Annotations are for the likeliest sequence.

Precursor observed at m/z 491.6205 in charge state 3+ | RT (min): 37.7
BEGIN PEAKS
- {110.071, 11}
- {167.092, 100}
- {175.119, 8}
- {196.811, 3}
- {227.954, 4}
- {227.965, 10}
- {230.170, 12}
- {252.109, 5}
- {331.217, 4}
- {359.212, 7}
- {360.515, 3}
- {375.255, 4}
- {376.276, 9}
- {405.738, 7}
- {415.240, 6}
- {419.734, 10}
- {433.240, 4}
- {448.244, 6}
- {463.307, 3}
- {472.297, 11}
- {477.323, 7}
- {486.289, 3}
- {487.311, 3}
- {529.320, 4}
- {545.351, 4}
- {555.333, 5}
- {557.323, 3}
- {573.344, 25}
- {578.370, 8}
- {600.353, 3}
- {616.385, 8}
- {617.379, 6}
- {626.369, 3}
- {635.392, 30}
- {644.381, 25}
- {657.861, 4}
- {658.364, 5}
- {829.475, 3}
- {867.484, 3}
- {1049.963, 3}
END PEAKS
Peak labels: 635.39 is y4+ | 644.38 is b4+ | 573.34 is b3+ | 230.17 is cleaved tag | 472.30 is b2+ | 110.07 is imm H | 419.73 is b5++ | 376.28 is y1+ | 578.37 is y3+ | 616.39 is a4+ | 477.32 is y2+ | 359.21 is b1+ | 415.24 is y5++ | 617.38 is y4-H2O+ | 448.24 is b6++ | 555.33 is b3-H2O+ | 252.11 is int H(cam)G | 545.35 is a3+ | 331.22 is a1+ | 626.37 is b4-H2O+ | 829.48 is y5+
Top hit: (tmt)-ELTAH(cam)GTTK(tmt) (very likely)
Elemental formula: C58[13C]8H111N15[15N]2O20
Cleavages seen: 8 of 8
Source protein: Kinesin-like protein (pav, Q8SXT9)
Precursor neutral mass: 1471.840 Da
Stretches of unproven order: none

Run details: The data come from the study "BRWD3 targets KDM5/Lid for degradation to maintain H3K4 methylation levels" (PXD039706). Taxonomy: Drosophila melanogaster. Recorded for this sample: material: embryos; time: 18-24 h after egg laying; extract: anti-HA immunoprecipitation; mixed conditions: BRWD3-HA IP and Oregon-R control IP, 3 replicates each. The protease used was trypsin. These are HCD spectra acquired on Orbitrap Fusion.